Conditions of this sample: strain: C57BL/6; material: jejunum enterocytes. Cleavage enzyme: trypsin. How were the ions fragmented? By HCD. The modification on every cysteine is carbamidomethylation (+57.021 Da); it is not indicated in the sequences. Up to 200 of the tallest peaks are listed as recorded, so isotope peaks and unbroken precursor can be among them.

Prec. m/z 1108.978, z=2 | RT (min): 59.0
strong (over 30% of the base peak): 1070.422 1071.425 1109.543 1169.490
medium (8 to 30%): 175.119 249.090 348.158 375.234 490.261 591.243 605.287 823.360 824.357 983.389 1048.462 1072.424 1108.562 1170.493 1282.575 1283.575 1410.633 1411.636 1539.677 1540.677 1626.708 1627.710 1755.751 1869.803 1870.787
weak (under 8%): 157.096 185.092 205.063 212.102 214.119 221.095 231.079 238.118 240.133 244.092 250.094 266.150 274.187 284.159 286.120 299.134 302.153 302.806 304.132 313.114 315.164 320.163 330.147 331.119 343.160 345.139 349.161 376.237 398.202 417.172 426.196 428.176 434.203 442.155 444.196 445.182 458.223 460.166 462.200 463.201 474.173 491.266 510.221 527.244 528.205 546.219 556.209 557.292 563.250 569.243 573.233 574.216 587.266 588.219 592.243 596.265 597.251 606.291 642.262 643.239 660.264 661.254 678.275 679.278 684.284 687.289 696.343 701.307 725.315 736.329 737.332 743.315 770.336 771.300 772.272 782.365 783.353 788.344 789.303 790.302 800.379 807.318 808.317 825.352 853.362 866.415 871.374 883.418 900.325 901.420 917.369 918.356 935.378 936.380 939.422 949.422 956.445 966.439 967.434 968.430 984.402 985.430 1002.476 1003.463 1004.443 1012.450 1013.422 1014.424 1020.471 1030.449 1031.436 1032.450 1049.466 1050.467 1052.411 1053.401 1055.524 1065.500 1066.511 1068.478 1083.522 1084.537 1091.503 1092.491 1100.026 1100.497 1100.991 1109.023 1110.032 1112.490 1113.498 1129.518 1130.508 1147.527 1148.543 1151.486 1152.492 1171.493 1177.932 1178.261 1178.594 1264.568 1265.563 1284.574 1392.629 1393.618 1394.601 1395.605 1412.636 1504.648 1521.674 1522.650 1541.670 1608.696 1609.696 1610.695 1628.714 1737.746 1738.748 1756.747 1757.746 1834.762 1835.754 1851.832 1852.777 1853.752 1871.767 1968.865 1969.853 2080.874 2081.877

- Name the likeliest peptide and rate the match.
  M[Oxidation]TVNESEQLVSCSMDDTVR
Confidence in the match: very high, 99%

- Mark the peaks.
  175.119 = y1, 274.187 = y2, 375.234 = y3, 490.261 = y4, 605.287 = y5, 736.329 = y6, 823.360 = y7, 983.389 = y8, 1070.422 = y9, 1169.490 = y10, 1282.575 = y11, 1410.633 = y12, 1539.677 = y13, 770.336 = y13++, 1626.708 = y14, 1755.751 = y15, 1869.803 = y16, 1968.865 = y17, 249.090 = b2, 348.158 = b3, 462.200 = b4, 591.243 = b5, 678.275 = b6, 807.318 = b7, 935.378 = b8, 1048.462 = b9, 1147.527 = b10, 1394.601 = b12, 1052.411 = y9-H2O, 1053.401 = y9-NH3, 1151.486 = y10-H2O, 1264.568 = y11-H2O, 1392.629 = y12-H2O, 1393.618 = y12-NH3, 1521.674 = y13-H2O, 1522.650 = y13-NH3, 1608.696 = y14-H2O, 1737.746 = y15-H2O, 1852.777 = y16-NH3, 185.092 = b2-CH4SO, 231.079 = b2-H2O, 284.159 = b3-CH4SO, 330.147 = b3-H2O, 398.202 = b4-CH4SO, 527.244 = b5-CH4SO, 573.233 = b5-H2O, 574.216 = b5-NH3, 660.264 = b6-H2O, 661.254 = b6-NH3, 743.315 = b7-CH4SO, 789.303 = b7-H2O, 871.374 = b8-CH4SO, 917.369 = b8-H2O, 918.356 = b8-NH3, 1030.449 = b9-H2O, 1031.436 = b9-NH3, 1129.518 = b10-H2O, 221.095 = a2, 320.163 = a3, 434.203 = a4, 563.250 = a5, 1020.471 = a9, 214.119 = internal VN, 244.092 = internal NE, 315.164 = internal TVN, 343.160 = internal VNE, 345.139 = internal SEQ, 458.223 = internal SEQL, 460.166 = internal NESE, 250.094 = b2 M+1, 349.161 = b3 M+1, 376.237 = y3 M+1, 463.201 = b4 M+1, 491.266 = y4 M+1, 592.243 = b5 M+1, 606.291 = y5 M+1, 679.278 = b6 M+1, 737.332 = y6 M+1, 790.302 = b7-H2O M+1, 808.317 = b7 M+1, 824.357 = y7 M+1, 936.380 = b8 M+1, 1049.466 = b9 M+1, 1050.467 = b9 M+2, 1071.425 = y9 M+1, 1072.424 = y9 M+2, 1152.492 = y10-H2O M+1, 1170.493 = y10 M+1, 1171.493 = y10 M+2, 1265.563 = y11-H2O M+1, 1283.575 = y11 M+1, 1284.574 = y11 M+2, 1395.605 = b12 M+1, 1411.636 = y12 M+1, 1412.636 = y12 M+2, 1540.677 = y13 M+1, 1541.670 = y13 M+2, 1609.696 = y14-H2O M+1, 1610.695 = y14-H2O M+2, 1627.710 = y14 M+1, 1628.714 = y14 M+2, 1738.748 = y15-H2O M+1, 1756.747 = y15 M+1, 1757.746 = y15 M+2, 1969.853 = y17 M+1

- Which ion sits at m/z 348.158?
  The peak at m/z 348.158 is b3: the first 3 residues (MTV), charge 1+.